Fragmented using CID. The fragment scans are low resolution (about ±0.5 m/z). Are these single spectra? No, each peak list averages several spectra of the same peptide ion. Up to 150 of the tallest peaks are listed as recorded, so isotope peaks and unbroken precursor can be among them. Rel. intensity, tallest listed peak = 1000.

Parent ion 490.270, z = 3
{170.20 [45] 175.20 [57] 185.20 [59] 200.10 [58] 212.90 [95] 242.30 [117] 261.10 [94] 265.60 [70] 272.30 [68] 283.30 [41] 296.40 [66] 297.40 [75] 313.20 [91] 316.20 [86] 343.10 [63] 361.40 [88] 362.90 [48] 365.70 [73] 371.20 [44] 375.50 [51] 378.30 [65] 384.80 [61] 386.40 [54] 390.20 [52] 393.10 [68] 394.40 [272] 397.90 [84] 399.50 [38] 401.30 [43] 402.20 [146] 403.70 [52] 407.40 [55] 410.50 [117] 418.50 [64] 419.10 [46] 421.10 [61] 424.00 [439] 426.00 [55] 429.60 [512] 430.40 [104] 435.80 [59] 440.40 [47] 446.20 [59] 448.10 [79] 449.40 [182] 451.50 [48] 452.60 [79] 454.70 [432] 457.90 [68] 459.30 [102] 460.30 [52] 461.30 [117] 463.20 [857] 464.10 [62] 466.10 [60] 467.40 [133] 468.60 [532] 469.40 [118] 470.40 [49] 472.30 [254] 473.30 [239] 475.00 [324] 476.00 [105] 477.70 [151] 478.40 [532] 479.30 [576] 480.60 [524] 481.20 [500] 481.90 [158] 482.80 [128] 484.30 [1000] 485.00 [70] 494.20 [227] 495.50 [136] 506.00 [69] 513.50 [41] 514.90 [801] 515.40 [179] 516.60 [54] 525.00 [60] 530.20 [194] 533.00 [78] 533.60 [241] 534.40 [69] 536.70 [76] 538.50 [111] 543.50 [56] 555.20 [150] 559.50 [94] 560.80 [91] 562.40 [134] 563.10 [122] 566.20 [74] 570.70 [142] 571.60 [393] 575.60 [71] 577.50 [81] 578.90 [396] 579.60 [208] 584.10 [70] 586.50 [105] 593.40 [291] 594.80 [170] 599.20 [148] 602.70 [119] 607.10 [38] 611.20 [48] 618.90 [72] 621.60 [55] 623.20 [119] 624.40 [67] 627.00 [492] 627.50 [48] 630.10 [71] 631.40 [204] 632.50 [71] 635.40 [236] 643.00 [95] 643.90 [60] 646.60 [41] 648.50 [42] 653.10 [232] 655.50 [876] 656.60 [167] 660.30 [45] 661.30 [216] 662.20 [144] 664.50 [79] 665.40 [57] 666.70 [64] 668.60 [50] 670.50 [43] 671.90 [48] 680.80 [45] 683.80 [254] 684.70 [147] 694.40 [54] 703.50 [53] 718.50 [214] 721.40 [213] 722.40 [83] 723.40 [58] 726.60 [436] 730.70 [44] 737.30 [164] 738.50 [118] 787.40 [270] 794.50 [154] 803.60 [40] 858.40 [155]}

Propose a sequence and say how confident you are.
QALQAVAGVTHVM[Oxidation]K
Reliability: 0.99
Could also be: -

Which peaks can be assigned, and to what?
530.20 is y4, 631.40 is y5, 787.40 is y7, 394.40 is y7^2, 858.40 is y8, 429.60 is y8^2, 479.30 is y9^2, 514.90 is y10^2, 578.90 is y11^2, 635.40 is y12^2, 424.00 is y12^3, 200.10 is b2, 313.20 is b3, 484.30 is prec-H2O^3, 632.50 is y5 iso1

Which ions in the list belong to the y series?
y4, y5, y7, y8, y9, y10, y11 and y12.

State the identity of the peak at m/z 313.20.
Peak m/z 313.20 -> b3: the first 3 residues (QAL), charge 1+.

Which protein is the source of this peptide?
Glycerol-3-phosphate dehydrogenase, mitochondrial (gut2, O14400), residues 597 to 610.

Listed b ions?
b2 and b3.